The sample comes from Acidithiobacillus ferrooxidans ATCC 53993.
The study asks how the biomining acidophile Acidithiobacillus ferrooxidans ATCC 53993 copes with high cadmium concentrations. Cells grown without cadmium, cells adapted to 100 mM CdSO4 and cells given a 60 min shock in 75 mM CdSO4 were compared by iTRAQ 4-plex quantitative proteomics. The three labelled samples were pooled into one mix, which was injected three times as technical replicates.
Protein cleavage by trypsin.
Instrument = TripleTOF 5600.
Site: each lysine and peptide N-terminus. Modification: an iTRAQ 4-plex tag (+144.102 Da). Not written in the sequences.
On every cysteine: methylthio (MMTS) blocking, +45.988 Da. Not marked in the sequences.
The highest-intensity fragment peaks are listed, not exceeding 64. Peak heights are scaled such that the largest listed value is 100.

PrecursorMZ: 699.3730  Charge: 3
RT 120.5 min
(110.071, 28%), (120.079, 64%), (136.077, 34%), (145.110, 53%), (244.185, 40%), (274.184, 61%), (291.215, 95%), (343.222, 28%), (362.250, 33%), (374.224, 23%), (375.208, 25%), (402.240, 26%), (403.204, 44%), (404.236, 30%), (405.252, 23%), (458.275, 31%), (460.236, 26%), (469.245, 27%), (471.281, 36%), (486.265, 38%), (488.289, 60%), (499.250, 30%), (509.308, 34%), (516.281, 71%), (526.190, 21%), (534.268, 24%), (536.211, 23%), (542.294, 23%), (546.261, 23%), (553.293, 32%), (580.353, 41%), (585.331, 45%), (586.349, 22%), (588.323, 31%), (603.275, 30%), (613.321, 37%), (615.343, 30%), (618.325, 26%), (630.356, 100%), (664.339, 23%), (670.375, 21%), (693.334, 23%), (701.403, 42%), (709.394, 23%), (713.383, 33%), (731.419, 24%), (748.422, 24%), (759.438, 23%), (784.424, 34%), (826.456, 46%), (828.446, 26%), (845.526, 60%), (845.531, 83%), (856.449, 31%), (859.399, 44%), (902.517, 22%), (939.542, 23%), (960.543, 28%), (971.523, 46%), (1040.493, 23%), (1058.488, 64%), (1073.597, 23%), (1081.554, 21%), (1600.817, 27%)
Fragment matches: 274.184: y2, 486.265: y4, 585.331: y5, 713.383: y6, 939.542: y8, 403.204: b3, 516.281: b4, 828.446: b7, 1058.488: b9, 469.245: y4-NH3, 1040.493: b9-H2O, 375.208: a3, 488.289: a4, 145.110: tag ion
Proposed peptide: SGNLPNTDDVLLQVPDVR (confidence 0.90)
Modifications: only the fixed ones; Calculated monoisotopic mass: 2095.1031 Da; Error: -2.8 ppm; Bonds covered: 9 of 17; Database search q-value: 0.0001; Source protein: NADPH-dependent FMN reductase ArsH (arsH, B7J950); Position in protein: 2-19; Protein's organism: Acidithiobacillus ferrooxidans; Residues the ladder does not order: S1-N3, P5-T7, P15-D16, V17-R18